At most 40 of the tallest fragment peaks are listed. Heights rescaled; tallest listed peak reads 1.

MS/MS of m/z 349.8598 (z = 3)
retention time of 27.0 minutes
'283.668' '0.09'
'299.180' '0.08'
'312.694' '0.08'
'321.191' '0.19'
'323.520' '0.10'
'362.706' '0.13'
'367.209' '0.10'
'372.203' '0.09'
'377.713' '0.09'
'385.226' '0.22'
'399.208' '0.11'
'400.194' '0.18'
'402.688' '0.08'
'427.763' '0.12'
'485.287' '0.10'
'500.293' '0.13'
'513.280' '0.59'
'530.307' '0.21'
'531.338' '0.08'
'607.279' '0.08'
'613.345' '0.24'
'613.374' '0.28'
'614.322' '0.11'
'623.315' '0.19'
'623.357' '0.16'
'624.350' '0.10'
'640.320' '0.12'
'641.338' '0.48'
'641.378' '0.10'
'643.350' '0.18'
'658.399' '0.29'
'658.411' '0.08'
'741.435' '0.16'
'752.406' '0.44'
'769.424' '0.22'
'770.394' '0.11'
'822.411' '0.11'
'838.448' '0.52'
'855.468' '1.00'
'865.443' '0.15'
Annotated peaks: none
Candidates: not identified

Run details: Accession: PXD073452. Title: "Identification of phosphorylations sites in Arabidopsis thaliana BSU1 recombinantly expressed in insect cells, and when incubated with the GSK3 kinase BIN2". The sample was obtained from Arabidopsis thaliana. Protein cleavage by chymotrypsin.